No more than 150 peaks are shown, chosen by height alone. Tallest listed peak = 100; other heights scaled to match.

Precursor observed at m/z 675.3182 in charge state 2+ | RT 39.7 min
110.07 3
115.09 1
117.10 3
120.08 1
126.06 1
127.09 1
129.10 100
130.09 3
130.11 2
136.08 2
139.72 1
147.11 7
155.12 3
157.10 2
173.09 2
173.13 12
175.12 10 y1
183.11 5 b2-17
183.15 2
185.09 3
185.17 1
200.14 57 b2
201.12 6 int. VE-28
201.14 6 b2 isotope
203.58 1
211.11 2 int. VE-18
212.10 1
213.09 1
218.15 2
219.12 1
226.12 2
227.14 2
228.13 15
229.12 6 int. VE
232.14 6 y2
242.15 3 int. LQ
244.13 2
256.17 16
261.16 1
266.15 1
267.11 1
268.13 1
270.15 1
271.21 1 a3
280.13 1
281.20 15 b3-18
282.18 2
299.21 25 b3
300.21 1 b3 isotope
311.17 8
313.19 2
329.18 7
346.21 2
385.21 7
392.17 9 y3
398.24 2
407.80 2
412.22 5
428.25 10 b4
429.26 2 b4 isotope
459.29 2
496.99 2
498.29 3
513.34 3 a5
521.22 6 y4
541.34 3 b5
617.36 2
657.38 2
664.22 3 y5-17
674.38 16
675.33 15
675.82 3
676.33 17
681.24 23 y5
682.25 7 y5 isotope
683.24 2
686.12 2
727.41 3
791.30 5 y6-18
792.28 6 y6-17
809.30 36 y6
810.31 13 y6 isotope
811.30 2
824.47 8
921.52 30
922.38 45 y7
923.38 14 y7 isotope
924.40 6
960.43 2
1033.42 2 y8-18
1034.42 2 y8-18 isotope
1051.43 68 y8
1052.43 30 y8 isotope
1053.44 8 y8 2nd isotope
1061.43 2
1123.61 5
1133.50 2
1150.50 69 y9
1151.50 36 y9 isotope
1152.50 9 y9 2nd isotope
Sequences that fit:
* AKVELQC[Carbamidomethyl]EC[Carbamidomethyl]GR	high, 99%
Molecular formula: C53H92N18O19S2; Mass error: -0.7 ppm; Share of listed intensity explained: 60%; Bonds covered: 9 of 10; Species: Homo sapiens; Order not fixed by the main ion series: A1-K2

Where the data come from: The sample was taken from Homo sapiens. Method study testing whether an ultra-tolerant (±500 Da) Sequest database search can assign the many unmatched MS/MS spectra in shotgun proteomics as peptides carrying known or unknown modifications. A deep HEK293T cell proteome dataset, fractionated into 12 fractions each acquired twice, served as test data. Conditions of this sample: strain: HEK293T; material: cells; method: Q Exactive, data-dependent MS/MS. Proteins were subjected to digestion with trypsin. The experiment used HCD for fragmentation.